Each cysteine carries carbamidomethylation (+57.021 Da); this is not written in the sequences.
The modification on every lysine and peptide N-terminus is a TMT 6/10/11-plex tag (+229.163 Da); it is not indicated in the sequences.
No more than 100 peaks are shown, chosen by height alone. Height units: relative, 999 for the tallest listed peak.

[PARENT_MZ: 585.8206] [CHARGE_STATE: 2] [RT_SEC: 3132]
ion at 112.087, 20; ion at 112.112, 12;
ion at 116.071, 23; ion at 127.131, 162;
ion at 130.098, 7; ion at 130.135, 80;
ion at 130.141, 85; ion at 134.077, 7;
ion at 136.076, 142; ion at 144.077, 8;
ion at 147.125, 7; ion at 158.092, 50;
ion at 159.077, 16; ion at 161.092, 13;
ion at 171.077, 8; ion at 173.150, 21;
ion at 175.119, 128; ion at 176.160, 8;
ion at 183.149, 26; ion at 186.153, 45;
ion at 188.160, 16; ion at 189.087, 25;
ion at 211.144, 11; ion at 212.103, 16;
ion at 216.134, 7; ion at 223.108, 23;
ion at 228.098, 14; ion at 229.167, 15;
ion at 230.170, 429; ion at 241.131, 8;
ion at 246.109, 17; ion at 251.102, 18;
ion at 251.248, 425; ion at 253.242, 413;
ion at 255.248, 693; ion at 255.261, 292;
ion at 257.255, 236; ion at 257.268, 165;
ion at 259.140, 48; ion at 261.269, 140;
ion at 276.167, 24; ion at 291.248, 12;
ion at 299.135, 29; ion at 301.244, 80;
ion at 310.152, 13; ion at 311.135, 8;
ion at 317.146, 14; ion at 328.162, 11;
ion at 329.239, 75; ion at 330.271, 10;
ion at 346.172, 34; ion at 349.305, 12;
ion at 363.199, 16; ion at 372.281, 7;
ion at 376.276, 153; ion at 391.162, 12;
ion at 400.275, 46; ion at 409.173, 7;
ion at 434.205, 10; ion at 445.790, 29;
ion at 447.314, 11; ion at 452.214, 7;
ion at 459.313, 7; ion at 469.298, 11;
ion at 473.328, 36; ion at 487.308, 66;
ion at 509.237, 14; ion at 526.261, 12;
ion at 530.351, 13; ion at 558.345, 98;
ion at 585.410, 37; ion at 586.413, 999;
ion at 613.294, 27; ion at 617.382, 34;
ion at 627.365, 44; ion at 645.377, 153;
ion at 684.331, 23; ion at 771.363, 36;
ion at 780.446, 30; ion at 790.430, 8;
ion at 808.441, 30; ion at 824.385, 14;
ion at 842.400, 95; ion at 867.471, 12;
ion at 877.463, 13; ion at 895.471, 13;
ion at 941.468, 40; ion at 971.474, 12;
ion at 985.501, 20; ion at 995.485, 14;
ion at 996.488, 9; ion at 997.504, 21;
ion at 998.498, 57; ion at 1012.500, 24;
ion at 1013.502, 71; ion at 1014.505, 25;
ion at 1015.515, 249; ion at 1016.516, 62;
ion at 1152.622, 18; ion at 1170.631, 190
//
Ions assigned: 112.087 -> immonium R-NH3, 127.131 -> tag reporter, 130.135 -> tag reporter, 130.141 -> tag reporter, 136.076 -> immonium Y, 158.092 -> y1-NH3, 175.119 -> y1, 228.098 -> internal SAS-H2O, 230.170 -> tag ion, 246.109 -> internal SAS, 259.140 -> y2-NH3, 276.167 -> y2, 301.244 -> a1, 317.146 -> internal ASAS, 329.239 -> b1, 346.172 -> y3-NH3, 363.199 -> y3, 372.281 -> a2, 400.275 -> b2, 409.173 -> internal SASY, 459.313 -> a3, 469.298 -> b3-H2O, 487.308 -> b3, 509.237 -> y4-NH3, 526.261 -> y4, 530.351 -> a4, 558.345 -> b4, 613.294 -> y5, 617.382 -> a5, 627.365 -> b5-H2O, 645.377 -> b5, 684.331 -> y6, 771.363 -> y7, 780.446 -> a6, 790.430 -> b6-H2O, 808.441 -> b6, 824.385 -> y8-H2O, 842.400 -> y8, 877.463 -> b7-H2O, 895.471 -> b7, 1170.631 -> parent
Sequence: VASASYSTR, near certain, 99%
Modifications: only the fixed ones
Monoisotopic mass: 1169.6243 Da
Precursor error: +2.0 ppm
Share of listed intensity explained: 34%
Backbone bonds with an ion: 8 of 8
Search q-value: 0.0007
Taxon: Cyprinodon variegatus
Precursor neutral mass: 1169.627 Da
Residues whose order the peaks leave open: none

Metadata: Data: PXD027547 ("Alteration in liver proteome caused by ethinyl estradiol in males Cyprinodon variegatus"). organism=Cyprinodon variegatus. Sample conditions: run type: fraction series; material: liver; sex: male; TMT mix: 5 ethinyl estradiol 100 ng/L pools and 5 solvent control (DMSO) pools; time: 7 days exposure. Protein cleavage by trypsin. The measurements were made on LTQ Orbitrap Elite.